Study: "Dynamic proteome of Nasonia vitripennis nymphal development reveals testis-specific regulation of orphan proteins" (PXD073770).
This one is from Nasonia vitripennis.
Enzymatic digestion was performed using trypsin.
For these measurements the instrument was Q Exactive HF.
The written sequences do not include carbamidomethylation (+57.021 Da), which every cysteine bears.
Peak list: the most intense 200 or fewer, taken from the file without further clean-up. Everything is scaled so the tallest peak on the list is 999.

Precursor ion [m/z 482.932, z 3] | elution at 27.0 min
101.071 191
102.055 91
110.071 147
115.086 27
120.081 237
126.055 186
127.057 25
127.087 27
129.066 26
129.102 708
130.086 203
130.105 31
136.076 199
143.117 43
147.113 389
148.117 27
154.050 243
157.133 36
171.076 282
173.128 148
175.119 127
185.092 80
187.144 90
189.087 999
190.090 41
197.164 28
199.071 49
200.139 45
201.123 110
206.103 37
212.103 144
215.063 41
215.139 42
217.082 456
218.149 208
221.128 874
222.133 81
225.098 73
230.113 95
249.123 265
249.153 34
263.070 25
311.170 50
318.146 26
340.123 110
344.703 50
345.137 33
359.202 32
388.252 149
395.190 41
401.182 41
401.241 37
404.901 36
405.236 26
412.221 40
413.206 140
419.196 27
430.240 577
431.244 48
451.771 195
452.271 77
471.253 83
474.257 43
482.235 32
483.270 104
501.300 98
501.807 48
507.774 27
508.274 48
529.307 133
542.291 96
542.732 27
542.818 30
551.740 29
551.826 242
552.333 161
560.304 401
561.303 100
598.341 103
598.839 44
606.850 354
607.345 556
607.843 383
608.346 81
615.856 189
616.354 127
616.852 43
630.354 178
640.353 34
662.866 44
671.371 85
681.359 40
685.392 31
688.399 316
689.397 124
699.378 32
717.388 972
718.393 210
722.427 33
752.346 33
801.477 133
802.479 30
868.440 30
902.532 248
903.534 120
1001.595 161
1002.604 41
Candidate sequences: {"SEQTVTIKGDGIAK": "99%"}
Theoretical neutral mass: 1445.7726 Da
Protein match: Uncharacterized protein (A0A7M7IVX4)
Measured neutral mass: 1445.774 Da
Residues whose order the peaks leave open: S1-E2, G9-D10, G11-I12
Assigned peaks:
- 101.071: imm. Q
- 102.055: imm. E
- 129.102: y_1-H2O
- 130.086: y_1-NH3
- 130.105: y_1-H2O isotope
- 147.113: y_1
- 148.117: y_1 isotope
- 187.144: int(TI-CO)
- 189.087: a_2
- 190.090: a_2 isotope
- 199.071: b_2-H2O
- 200.139: y_2-H2O
- 201.123: y_2-NH3
- 212.103: int(QT-H2O)
- 215.139: int(TI)
- 217.082: b_2
- 218.149: y_2
- 230.113: int(QT)
- 344.703: y_7++
- 345.137: b_3
- 388.252: y_4
- 401.241: y_8++
- 451.771: y_9++
- 452.271: y_9++ isotope
- 501.300: y_10++
- 542.291: y_6-H2O
- 542.818: y_11-H2O++
- 551.826: y_11++
- 552.333: y_11++ isotope
- 560.304: y_6
- 561.303: y_6 isotope
- 606.850: y_12-H2O++
- 607.345: y_12-NH3++
- 607.843: y_12-NH3++ isotope
- 608.346: y_12-NH3++ 2nd isotope
- 615.856: y_12++
- 616.354: y_12++ isotope
- 616.852: y_12++ 2nd isotope
- 671.371: y_7-NH3
- 688.399: y_7
- 689.397: y_7 isotope
- 801.477: y_8
- 802.479: y_8 isotope
- 902.532: y_9
- 903.534: y_9 isotope
- 1001.595: y_10
- 1002.604: y_10 isotope